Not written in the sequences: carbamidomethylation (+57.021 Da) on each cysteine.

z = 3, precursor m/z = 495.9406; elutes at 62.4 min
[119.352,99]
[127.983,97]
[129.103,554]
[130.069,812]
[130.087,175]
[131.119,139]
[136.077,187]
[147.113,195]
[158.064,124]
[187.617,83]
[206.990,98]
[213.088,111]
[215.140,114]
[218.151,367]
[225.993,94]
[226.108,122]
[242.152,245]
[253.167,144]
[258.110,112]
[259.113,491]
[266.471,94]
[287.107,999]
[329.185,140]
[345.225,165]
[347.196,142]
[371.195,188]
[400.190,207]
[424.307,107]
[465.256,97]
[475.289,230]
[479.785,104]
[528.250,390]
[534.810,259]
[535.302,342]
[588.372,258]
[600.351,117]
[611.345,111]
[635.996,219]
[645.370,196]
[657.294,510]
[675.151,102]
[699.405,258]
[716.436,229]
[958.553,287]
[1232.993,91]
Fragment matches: 129.103 y1-H2O, 130.069 a1, 130.087 y1-NH3, 147.113 y1, 158.064 b1, 218.151 y2, 242.152 int. IQ, 258.110 int. QE, 259.113 a2, 287.107 b2, 329.185 y3-H2O, 347.196 y3, 371.195 int. EIQ, 400.190 b3, 475.289 y4, 479.785 y8++, 528.250 b4, 534.810 y9-H2O++, 535.302 y9-NH3++, 588.372 y5, 600.351 y10++, 657.294 b5, 699.405 y6-NH3, 716.436 y6, 958.553 y8
Likeliest peptide: [+26.0157]-MEIQEIQLKEAK - weak or [+26.0157]-MELQEIQLKEAK - weak
Leucine and isoleucine cannot be told apart here.

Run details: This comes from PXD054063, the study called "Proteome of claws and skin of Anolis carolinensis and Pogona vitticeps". Organisms in this study: Anolis carolinensis and Pogona vitticeps. Experimental condition: material: back skin. Enzymatic digestion was performed using trypsin. Mass spectrometer Orbitrap Exploris 480, fragmentation HCD.